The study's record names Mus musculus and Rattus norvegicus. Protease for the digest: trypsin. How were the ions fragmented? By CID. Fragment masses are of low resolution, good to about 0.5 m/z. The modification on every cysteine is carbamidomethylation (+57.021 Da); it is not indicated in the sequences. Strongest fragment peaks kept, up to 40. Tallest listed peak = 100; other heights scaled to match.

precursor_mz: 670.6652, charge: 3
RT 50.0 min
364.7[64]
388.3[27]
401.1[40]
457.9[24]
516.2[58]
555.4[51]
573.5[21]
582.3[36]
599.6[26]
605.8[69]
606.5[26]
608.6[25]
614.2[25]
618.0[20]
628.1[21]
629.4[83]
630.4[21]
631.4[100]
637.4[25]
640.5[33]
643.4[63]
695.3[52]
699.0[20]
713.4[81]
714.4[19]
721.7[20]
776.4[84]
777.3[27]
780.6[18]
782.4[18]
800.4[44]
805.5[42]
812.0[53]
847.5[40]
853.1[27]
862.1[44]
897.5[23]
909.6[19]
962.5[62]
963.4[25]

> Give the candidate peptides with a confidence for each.
TGKTPEVSTM(+15.99)DAM(+15.99)LDLIR 99%

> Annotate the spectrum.
388.3 = b4; 401.1 = y3; 516.2 = y4; 555.4 = y9++; 582.3 = b11++; 605.8 = y10++; 614.2 = b6; 618.0 = b12++ or y16+++; 629.4 = y5; 630.4 = y5 isotope; 695.3 = b7-H2O; 699.0 = y12++; 713.4 = b7; 714.4 = b7 isotope; 776.4 = y6; 777.3 = y6 isotope; 782.4 = b8-H2O; 800.4 = b8; 805.5 = b15++; 812.0 = y14++; 847.5 = y7; 853.1 = b16-H2O++; 862.1 = b16++; 909.6 = b17-H2O++; 962.5 = y8; 963.4 = y8 isotope

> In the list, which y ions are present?
y3, y4, y5, y6, y7, y8, y9, y10, y12 and y14.

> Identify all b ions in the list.
b4, b6, b7, b8, b11, b15 and b16.